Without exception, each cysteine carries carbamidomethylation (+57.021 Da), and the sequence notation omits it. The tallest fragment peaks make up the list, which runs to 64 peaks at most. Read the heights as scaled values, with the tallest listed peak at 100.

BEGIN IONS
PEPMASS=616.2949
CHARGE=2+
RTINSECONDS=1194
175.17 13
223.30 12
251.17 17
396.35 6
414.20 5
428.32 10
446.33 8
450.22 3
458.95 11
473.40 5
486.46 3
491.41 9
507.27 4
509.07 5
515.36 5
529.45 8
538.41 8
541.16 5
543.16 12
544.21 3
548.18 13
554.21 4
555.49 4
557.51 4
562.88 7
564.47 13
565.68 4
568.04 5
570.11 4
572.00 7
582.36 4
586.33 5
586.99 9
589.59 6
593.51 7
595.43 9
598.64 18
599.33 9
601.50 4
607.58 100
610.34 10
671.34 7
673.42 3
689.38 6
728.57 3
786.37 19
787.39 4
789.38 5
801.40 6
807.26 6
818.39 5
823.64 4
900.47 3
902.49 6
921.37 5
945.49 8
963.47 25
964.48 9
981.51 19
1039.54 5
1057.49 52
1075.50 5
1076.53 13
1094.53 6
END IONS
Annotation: y1 175.17, y3 446.33, y6 689.38, y7 818.39, y8 981.51, y8^2 491.41, y9 1094.53, b2 251.17, b3 414.20, b4 543.16, b7 786.37, b9 1057.49, b9^2 529.45, y3-H2O 428.32, y7-NH3 801.40, y8-H2O 963.47, y9-H2O 1076.53, b3-H2O 396.35, b9-H2O 1039.54, a2 223.30, a4 515.36, a5 586.33, p-H2O^2 607.58, b7 13C 787.39
Ranked matches:
* HLYEAGDRDR - 0.99
Modified residues: none; Formula: C51H78N18O18; Calculated monoisotopic mass: 1230.5741 Da; Error: +0.9 ppm; Explained intensity: 59%; Backbone bonds with an ion: 6 of 9; Neutral mass: 1230.575 Da; Order taken from the database: A5-D7, R8-D9

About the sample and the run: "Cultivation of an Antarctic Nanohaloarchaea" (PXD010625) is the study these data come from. Sample conditions: run type: fraction series; organism: Candidatus Nanohaloarchaeum antarcticus with Halorubrum lacusprofundi (enrichment co-culture); material: cells (whole cell protein extract); extract: SDS-PAGE gel slice, in-gel trypsin digest; fraction: gel slice below 52 kDa. The protein sample was treated with trypsin for digestion. Instrument | Orbitrap Fusion Lumos. MS2 resolution: low (0.5 m/z tolerance).